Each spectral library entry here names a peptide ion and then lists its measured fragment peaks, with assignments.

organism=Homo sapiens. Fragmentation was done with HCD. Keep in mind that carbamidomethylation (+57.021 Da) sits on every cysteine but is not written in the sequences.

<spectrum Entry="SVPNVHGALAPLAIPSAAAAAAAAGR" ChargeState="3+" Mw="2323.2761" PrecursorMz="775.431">
<mz>157.097 159.091 159.112 167.081 169.097 175.119 183.149 185.092 201.123 211.144 212.102 214.118 230.112 233.164 238.118 240.134 256.128 261.159 282.181 285.155 286.138 311.171 327.165 356.192 374.214 398.203 415.182 429.233 433.207 445.251 448.231 450.244 458.225 469.242 475.250 485.777 492.764 516.289 522.282 540.278 576.289 587.325 590.276 658.362 689.371 729.400 760.408 762.396 800.436 857.459 875.461 887.469 928.500 946.509 950.596 966.512 970.541 984.520 1004.467 1041.585 1156.656 1227.684 1289.603 1340.766</mz>
<RelativeIntensity>3 5 7 7 3 7 9 6 4 9 6 5 4 21 10 4 10 7 10 6 5 7 9 5 5 6 3 6 5 7 4 6 4 5 4 3 7 12 6 4 8 16 5 20 8 14 21 8 13 4 12 17 4 28 3 5 4 100 7 6 5 13 8 9</RelativeIntensity>
<assignment>"internal PS-CO" "" "a2" "internal PS-H2O" "b2-H2O" "y1" "internal PL-CO" "internal PS" "" "internal PL" "internal PN" "internal NV" "internal SAA" "" "internal PSA-H2O" "" "internal PSA" "" "internal LAP" "internal AAAA" "" "internal VPN" "internal PSAA" "" "y4" "b4" "" "b9-H2O 2+" "" "y5" "internal PNVH" "" "" "internal PSAAAA" "" "" "y12 2+" "y6" "b11 2+" "" "internal PNVHGA" "y7" "" "y8" "" "y9" "" "" "y10" "b9-H2O" "" "y11" "b10-H2O" "b10" "" "y12-H2O" "" "y12" "" "" "b12" "b13" "" "b14"</assignment>
</spectrum>
Conf.: very strong, 99%